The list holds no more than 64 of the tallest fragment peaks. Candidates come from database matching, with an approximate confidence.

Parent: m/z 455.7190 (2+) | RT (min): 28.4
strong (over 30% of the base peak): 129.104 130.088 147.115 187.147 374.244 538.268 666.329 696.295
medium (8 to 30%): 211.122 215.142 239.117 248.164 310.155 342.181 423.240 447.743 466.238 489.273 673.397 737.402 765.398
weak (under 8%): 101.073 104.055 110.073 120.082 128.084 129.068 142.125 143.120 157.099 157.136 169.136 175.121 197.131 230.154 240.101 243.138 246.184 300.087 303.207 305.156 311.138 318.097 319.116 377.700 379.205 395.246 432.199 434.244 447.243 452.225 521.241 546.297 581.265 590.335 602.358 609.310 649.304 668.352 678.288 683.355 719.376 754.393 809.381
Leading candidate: TIDDSMTK
Assignment confidence: 99%
Modified residues: none; Formula: C36H63N9O16S; Theoretical neutral mass: 909.4113 Da; Precursor error: +13.3 ppm; Intensity explained: 44%; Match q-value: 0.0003; From protein: Glycine--tRNA ligase beta subunit (glyS, A0ABM9UZX7); Organism: Leuconostoc gasicomitatum; Order taken from the database: none
Fragment assignments:
104.055	M immonium
129.104	y1-H2O
130.088	y1-NH3
147.115	y1
187.147	a2
197.131	b2-H2O
215.142	b2
230.154	y2-H2O
248.164	y2
300.087	int(DDS-H2O)
318.097	int(DDS)
379.205	y3
466.238	y4
581.265	y5
678.288	y6-H2O
696.295	y6
809.381	y7

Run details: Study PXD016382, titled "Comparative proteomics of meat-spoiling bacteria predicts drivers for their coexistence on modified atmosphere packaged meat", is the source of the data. Sample conditions: material: bacterial cells; medium: meat simulation medium; time: exponential growth phase. Digestion: trypsin. Recorded with HCD fragmentation (instrument: Q Exactive HF-X).